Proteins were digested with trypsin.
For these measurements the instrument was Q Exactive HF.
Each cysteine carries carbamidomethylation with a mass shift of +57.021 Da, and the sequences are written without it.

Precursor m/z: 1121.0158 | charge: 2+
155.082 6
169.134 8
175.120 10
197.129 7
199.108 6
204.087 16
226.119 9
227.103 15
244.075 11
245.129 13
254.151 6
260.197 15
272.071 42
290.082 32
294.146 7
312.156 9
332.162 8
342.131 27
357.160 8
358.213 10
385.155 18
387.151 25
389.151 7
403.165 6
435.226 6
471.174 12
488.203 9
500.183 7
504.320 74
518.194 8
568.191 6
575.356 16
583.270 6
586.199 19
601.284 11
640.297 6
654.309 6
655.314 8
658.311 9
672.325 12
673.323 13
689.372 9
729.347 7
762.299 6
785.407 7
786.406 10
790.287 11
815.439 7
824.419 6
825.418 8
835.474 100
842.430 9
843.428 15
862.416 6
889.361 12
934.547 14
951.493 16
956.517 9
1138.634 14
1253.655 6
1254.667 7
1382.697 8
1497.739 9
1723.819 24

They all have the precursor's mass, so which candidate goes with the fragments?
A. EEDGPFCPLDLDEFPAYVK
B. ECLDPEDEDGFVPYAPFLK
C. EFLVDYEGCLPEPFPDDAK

Selected: B, ECLDPEDEDGFVPYAPFLK. Ion types: b and y; matched: 0 for A, 14 for B and 0 for C.

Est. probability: 99%
Marked peaks:
y7	835.474
y4	504.320
b2-H2O	272.071
b2	290.082
int DPE	342.131
y15	1723.819
int PEDED	586.199
b3-H2O	385.155
y5	575.356
int PE	227.103
y2	260.197
y8	934.547
y10	1138.634
int PF	245.129
int PEDE	471.174
int PFL	358.213
int PYAPFL	689.372
y13	1497.739
int VP-CO	169.134
int PYA	332.162
y12	1382.697
b4	518.194
int CLD	389.151
int VP	197.129
b4-H2O	500.183
y11 isotope	1254.667
int PE-CO	199.108
b3	403.165
y11	1253.655
y15++	862.416